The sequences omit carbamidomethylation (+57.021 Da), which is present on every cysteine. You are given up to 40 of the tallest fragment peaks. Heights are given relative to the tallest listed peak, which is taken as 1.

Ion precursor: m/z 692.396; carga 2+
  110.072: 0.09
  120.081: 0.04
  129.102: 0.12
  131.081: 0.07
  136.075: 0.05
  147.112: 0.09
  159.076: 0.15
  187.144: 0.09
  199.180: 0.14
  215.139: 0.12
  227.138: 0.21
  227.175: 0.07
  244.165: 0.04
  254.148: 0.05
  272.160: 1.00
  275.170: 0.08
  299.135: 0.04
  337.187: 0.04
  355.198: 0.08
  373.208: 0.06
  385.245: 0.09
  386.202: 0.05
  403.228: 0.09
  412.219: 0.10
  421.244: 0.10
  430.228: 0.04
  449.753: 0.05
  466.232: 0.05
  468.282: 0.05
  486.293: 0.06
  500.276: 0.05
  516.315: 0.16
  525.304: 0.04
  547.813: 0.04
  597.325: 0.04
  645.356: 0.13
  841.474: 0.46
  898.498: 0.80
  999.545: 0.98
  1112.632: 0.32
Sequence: SAIITGPVELQGAK (prob. 99%)
Chemical formula: C61H106N16O20
Share of listed intensity explained: 88%
Neutral mass: 1382.777 Da
Order not shown by the fragments: S1-A2, P7-V8, G12-A13
Fragment ions: 147.112 is y1 +K, 275.170 is y3 +GA, 403.228 is y4 +Q, 516.315 is y5 +L, 645.356 is y6 +E, 841.474 is y8 +PV, 421.244 is y8++, 898.498 is y9 +G, 449.753 is y9++, 999.545 is y10 +T, 500.276 is y10++, 1112.632 is y11 +I, 159.076 is b2 +SA, 272.160 is b3 +I, 385.245 is b4 +I, 486.293 is b5 +T, 129.102 is y1-H2O, 386.202 is y4-NH3, 547.813 is y11-H2O++, 254.148 is b3-H2O, 468.282 is b5-H2O, 525.304 is b6-H2O, 131.081 is a2, 244.165 is a3, 187.144 is internal IT-CO, 199.180 is internal II-CO, 215.139 is internal IT, 227.175 is internal II, 355.198 is internal TGPV

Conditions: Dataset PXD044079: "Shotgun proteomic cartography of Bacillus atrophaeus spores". The analysed material came from Bacillus atrophaeus ATCC 9372. Sample conditions: strain: ATCC 9372; material: spores; extract: SDS-PAGE single band, trypsin digest. Proteins were digested with trypsin. The instrument was Q Exactive HF.